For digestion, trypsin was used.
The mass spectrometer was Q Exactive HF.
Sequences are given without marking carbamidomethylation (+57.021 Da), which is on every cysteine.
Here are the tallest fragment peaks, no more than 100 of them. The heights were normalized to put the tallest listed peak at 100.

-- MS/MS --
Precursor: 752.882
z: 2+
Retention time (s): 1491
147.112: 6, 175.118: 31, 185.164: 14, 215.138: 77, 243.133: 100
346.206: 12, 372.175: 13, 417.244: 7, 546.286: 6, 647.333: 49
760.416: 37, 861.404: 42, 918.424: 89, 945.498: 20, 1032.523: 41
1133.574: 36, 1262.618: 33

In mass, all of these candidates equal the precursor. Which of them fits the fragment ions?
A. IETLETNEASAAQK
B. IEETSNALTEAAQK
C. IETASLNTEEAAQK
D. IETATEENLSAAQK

B, sequence IEETSNALTEAAQK. Compare the matched b and y ions: 5 for A, 12 for B, 6 for C and 5 for D.

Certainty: near certain
Identified fragments:
147.112 → y1 +K
346.206 → y3 +AQ
417.244 → y4 +A
546.286 → y5 +E
647.333 → y6 +T
760.416 → y7 +L
945.498 → y9 +NA
1032.523 → y10 +S
1133.574 → y11 +T
1262.618 → y12 +E
243.133 → b2 +IE
372.175 → b3 +E
215.138 → a2